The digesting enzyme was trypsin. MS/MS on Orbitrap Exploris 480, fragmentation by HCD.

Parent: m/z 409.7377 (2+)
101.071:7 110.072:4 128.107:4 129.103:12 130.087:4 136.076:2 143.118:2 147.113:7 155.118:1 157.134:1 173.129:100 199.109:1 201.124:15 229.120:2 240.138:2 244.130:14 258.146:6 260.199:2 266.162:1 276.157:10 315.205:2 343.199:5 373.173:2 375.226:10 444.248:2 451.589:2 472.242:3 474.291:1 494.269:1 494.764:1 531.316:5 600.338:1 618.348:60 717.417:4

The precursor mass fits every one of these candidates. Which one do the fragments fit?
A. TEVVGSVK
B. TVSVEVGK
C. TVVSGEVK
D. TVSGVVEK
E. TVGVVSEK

TVSGVVEK, choice D.

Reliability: confident, 99%
Matched peaks: 129.103: y1-H2O+ | 130.087: y1-NH3+ | 147.113: y1+ | 173.129: a2+ | 201.124: b2+ | 229.120: internal-VE | 244.130: internal-VSG | 258.146: y2-H2O+ | 266.162: y5++ | 276.157: y2+ | 343.199: internal-VSGV | 375.226: y3+ | 444.248: b5+ | 474.291: y4+ | 531.316: y5+ | 600.338: y6-H2O+ | 618.348: y6+ | 717.417: y7+